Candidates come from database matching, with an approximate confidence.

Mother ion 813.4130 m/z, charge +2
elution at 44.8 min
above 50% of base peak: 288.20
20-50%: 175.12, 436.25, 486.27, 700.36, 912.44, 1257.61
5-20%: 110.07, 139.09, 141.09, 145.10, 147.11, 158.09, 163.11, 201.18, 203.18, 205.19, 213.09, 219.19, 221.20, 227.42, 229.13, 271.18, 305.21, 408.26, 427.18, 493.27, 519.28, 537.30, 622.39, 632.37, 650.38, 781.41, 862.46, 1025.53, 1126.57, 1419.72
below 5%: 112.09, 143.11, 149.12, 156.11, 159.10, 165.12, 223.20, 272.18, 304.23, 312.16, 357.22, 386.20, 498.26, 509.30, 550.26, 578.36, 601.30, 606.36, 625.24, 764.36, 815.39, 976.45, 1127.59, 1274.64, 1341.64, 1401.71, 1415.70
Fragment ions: 175.12 y1 | 288.20 y2 | 550.26 y4 | 764.36 y6 | 976.45 y8 | 436.25 b1 | 537.30 b2 | 650.38 b3 | 862.46 b5 | 158.09 y1-NH3 | 271.18 y2-NH3 | 386.20 y3-NH3 | 486.27 y4-CH4SO | 601.30 y5-CH4SO | 700.36 y6-CH4SO | 912.44 y8-CH4SO | 1025.53 y9-CH4SO | 1126.57 y10-CH4SO | 519.28 b2-H2O | 632.37 b3-H2O | 408.26 a1 | 509.30 a2 | 622.39 a3 | 781.41 prec-CH4SO 2+ | 213.09 internal PD | 427.18 internal PDVD | 112.09 imm. R-NH3 | 305.21 cleaved tag
Leading candidate: (+304.21)-MTLPDVDM(+15.99)DLR, very strong, 99%
Elemental formula: C61[13C]7H116N17[15N]O23S2 | Monoisotopic mass: 1624.8107 Da | Precursor mass error: +0.4 ppm | Bond coverage: 7 of 10

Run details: Species: Capra hircus. Conditions of this sample: strain: Anhui white goat; material: ovary; itraq mix: prepubertal and pubertal ovaries. The protein sample was treated with trypsin for digestion. Source instrument: Q Exactive HF.